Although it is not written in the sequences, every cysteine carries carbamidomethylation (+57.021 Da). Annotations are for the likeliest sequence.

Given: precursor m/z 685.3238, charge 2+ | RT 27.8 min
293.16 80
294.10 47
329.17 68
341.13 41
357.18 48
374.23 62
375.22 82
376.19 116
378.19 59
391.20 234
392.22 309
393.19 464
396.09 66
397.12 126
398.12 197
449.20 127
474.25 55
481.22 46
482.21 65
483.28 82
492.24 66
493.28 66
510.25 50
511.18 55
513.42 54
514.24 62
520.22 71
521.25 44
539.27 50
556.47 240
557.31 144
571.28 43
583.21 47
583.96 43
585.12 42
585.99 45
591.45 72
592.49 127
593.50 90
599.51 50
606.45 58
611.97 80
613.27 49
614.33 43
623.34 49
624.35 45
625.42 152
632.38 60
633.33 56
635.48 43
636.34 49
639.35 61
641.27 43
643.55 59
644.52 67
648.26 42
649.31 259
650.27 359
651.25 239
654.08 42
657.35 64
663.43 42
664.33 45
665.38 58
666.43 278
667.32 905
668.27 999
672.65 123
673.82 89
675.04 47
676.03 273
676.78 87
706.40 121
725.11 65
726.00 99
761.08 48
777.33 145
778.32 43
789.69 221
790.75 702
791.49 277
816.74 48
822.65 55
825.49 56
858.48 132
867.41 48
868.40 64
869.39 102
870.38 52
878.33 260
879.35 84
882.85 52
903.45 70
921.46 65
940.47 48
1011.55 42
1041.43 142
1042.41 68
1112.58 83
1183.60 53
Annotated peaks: b4 (329.17) | y3 (378.19) | y4 (449.20) | b5-H2O (474.25) | b5 (492.24) | y5 (520.22) | y6 (591.45) | y12^2 (592.49) | b7 (664.33) | y7 (706.40) | y8 (777.33) | y8 13C (778.32) | y9 (878.33) | y9 13C (879.35) | b10-H2O (903.45) | b10 (921.46) | y10 (1041.43) | y10 13C (1042.41) | y11 (1112.58) | y12 (1183.60)
Proposed sequence: SVAAYTADAAAACK
P(correct): 0.99
Alternatives: none found
PTMs: only the fixed ones
Monoisotopic mass: 1368.6344 Da
Matched intensity: 15%
Bonds covered: 10 of 13
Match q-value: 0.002
Protein match: Fe-assimilating protein 1 (h43, Q9LD42)
Residues whose order the peaks leave open: S1-V2, A12-K14

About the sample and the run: The sample was taken from Chlamydomonas reinhardtii. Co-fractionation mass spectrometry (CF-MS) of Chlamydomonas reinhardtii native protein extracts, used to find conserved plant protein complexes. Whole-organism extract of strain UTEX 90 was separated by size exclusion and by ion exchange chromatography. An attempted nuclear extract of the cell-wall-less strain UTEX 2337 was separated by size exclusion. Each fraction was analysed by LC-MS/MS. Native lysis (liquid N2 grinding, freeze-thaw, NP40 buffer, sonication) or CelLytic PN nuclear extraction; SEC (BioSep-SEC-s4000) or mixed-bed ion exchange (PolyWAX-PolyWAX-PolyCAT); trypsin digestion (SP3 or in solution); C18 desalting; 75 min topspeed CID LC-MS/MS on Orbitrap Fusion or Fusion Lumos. Conditions of this sample: run type: fraction series; material: whole cells; fraction: 50. Digested with trypsin. Peptide fragmentation: CID. Fragment m/z values are accurate only to about 0.5.